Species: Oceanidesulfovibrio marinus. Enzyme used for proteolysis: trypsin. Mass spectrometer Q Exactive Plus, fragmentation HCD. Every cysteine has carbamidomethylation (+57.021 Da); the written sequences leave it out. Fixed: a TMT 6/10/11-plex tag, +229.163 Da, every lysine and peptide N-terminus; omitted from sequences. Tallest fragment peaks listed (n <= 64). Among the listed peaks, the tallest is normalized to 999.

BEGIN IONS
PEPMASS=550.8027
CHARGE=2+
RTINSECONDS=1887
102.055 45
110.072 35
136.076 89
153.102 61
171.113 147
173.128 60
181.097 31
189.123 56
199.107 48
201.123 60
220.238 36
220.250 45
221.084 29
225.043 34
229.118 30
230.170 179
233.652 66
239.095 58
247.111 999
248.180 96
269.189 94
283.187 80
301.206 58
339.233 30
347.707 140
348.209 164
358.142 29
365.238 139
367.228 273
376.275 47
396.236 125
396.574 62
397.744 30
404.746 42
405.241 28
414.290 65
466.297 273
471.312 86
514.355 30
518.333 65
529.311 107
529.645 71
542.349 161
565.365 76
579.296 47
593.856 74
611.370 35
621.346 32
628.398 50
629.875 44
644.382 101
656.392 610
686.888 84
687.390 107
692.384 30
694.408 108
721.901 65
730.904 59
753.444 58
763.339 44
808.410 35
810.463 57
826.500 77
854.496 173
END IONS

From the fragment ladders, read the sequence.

The neutral mass calculated from the precursor m/z 550.8027 and charge 2+ is 1099.591 Da.

b series, reading in from the N-terminus, initial value a proton (1.007):
b1 301.206: +300.199 = A with the terminal +229.16
b2 414.290: +113.084 = L/I
b3 471.312: +57.022 = G
b4 542.349: +71.037 = A
b5 656.392: +114.043 = N
b6 753.444: +97.052 = P
b7 854.496: +101.052 = T
Gap between the last b ion and the whole peptide (MH+, less water): 228.09 = possibly D + L/I, or E + V, or M + P, or N + N (order not shown)

What the steps support is ALGANPT<228.09>; they leave the rest open. Any L could be I.

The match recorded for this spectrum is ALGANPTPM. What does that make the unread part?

228.09 = PM (calculated 228.093)
Calculated mass 1099.590 Da; observed 1099.591 Da.

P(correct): 99%
Ion assignments: y2 = 247.111; b1 = 301.206; b2 = 414.290; b3 = 471.312; b4 = 542.349; b5 = 656.392; b6 = 753.444; b7 = 854.496; a4 = 514.355; a5 = 628.398; a7 = 826.500; whole tag = 230.170